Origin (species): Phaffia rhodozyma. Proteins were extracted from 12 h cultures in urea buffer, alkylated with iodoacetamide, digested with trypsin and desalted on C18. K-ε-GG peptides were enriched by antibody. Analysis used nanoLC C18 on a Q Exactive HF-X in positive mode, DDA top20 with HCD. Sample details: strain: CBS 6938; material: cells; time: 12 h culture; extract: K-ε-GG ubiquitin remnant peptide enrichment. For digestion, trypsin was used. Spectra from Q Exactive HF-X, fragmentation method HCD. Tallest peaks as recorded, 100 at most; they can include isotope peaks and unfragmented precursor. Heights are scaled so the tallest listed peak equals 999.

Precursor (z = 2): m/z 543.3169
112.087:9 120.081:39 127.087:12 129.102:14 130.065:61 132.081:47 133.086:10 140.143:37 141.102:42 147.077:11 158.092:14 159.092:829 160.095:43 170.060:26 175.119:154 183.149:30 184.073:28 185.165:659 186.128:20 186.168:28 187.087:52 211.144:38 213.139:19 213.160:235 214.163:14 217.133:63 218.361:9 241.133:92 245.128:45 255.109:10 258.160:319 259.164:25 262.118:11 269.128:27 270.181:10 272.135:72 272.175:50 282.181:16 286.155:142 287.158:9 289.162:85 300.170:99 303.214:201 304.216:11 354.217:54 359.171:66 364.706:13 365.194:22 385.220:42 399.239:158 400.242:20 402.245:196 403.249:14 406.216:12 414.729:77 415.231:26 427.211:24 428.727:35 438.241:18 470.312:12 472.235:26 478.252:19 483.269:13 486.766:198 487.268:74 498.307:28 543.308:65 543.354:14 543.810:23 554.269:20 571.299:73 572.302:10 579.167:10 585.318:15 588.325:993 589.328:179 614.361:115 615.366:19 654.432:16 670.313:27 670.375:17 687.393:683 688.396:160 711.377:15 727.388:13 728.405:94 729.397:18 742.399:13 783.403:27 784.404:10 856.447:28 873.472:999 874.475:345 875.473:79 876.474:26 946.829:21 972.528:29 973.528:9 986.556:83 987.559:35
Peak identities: 112.087 imm. R-NH3; 158.092 y1-NH3; 159.092 imm. W; 160.095 imm. W M+1; 175.119 y1; 185.165 a2; 186.168 a2 M+1; 213.160 b2; 214.163 b2 M+1; 272.135 y2-NH3; 272.175 int. LW-CO; 286.155 y4-NH3^2; 289.162 y2; 300.170 int. LW; 385.220 y3-NH3; 399.239 b3; 400.242 b3 M+1; 402.245 y3; 403.249 y3 M+1; 428.727 y6-NH3^2; 470.312 a4; 472.235 int. WVW; 498.307 b4; 571.299 y4-NH3; 572.302 y4-NH3 M+1; 585.318 int. LWVW; 588.325 y4; 589.328 y4 M+1; 687.393 y5; 688.396 y5 M+1; 856.447 y6-NH3; 873.472 y6; 874.475 y6 M+1; 875.473 y6 M+2; 876.474 y6 M+3; 986.556 y7; 987.559 y7 M+1
Shortlist:
1. VLWVWLNR, very strong, 99%
Modified residues: none
Molecular formula: C54H80N14O10
Calculated monoisotopic mass: 1084.6182 Da
Bonds covered: 7 of 7
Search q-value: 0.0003
Precursor neutral mass: 1084.619 Da